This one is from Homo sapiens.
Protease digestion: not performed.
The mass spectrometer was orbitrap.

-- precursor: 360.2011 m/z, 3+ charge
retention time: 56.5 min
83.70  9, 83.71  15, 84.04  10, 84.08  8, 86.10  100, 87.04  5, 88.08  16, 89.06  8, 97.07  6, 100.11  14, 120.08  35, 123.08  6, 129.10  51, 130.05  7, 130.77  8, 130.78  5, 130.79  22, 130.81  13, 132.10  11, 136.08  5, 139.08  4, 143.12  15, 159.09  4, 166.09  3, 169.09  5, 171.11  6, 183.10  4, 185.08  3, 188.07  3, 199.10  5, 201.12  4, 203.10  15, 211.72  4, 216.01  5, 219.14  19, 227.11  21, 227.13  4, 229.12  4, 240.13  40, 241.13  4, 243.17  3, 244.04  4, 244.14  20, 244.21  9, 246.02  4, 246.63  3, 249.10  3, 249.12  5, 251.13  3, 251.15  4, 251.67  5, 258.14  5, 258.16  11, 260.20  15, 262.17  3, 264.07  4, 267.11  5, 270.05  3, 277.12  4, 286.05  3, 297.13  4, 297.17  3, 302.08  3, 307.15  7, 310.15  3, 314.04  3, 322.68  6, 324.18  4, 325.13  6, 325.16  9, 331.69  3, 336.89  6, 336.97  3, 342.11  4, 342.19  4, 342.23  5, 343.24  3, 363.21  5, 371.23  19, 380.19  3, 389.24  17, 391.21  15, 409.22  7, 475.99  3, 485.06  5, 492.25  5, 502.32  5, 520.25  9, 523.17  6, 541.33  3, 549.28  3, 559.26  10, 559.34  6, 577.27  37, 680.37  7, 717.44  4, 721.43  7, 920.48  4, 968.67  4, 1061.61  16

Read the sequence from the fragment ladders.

Precursor record: m/z 360.2011 | charge 3+ | neutral mass 1077.581 Da.

We read the y series from the C-terminus, starting from water plus a proton (19.018):
y1 132.10: +113.08 = L/I
y2 260.20: +128.10 = K
y3 389.24: +129.04 = E
y4 502.32: +113.08 = L/I
y5 559.34: +57.02 = G
What remains between the final y ion and the whole peptide (MH+)? 519.25 = residues not identified by this step

Reading the b ions from the N-terminus, with a proton (1.007) as the start:
b2 244.14: +243.13 = a gap that fits D + K, or R + S (order open)
b3 391.21: +147.07 = F
b4 520.25: +129.04 = E
b5 577.27: +57.02 = G

That gives [gap 243.13]FEGLEKL; these steps do not settle the rest. I and L are not distinguished.

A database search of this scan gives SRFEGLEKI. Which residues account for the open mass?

243.13 Da is SR, whose residues add up to 243.133.
The whole peptide comes to 1077.582 Da, against 1077.581 measured.

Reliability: 99%
What each peak is: 84.04 (imm E-H2O); 84.08 (imm K-NH3); 86.10 (imm L/I); 120.08 (imm F); 132.10 (y1+); 227.11 (b2-NH3+); 243.17 (y2-NH3+); 244.14 (b2+); 251.67 (y4++); 260.20 (y2+); 363.21 (a3+); 371.23 (y3-H2O+); 389.24 (y3+); 391.21 (b3+); 492.25 (a4+); 502.32 (y4+); 520.25 (b4+); 541.33 (y5-H2O+); 549.28 (a5+); 559.26 (b5-H2O+); 559.34 (y5+); 577.27 (b5+)